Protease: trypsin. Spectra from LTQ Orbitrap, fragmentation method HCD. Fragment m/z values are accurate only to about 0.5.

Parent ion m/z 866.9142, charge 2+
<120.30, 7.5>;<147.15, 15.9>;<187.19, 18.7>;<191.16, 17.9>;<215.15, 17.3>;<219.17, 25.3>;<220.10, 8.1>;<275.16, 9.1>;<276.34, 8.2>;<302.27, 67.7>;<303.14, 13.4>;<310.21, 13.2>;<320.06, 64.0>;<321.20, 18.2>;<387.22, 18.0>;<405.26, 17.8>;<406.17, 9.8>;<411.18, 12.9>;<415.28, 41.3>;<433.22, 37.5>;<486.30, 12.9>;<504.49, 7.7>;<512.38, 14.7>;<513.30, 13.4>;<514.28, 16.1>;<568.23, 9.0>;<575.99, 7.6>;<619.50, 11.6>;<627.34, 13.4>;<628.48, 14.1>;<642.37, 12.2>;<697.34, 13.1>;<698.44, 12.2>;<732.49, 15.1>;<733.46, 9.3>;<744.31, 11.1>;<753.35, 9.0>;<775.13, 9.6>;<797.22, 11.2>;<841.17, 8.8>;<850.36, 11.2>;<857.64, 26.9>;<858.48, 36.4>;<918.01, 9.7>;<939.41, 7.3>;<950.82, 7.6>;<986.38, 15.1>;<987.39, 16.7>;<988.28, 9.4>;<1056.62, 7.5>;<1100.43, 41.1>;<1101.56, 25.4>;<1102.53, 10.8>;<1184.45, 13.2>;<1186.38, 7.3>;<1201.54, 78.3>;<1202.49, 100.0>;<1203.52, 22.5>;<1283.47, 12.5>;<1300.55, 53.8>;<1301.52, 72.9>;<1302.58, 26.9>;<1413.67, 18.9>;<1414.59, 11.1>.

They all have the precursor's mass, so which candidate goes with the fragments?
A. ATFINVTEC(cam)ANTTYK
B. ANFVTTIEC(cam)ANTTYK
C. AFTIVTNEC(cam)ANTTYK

C, AFTIVTNEC(cam)ANTTYK.

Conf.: 99%
Assigned peaks: y1 (147.15), a2 (191.16), b2 (219.17), b3-H2O (302.27), y2 (310.21), b3 (320.06), a4 (405.26), y3 (411.18), b4-H2O (415.28), b4 (433.22), a5 (504.49), y4 (512.38), b5-H2O (514.28), y6 (697.34), y8 (986.38), y9 (1100.43), y9 isotope (1101.56), y10-NH3 (1184.45), y10 (1201.54), y11 (1300.55), y12 (1413.67), y12 isotope (1414.59)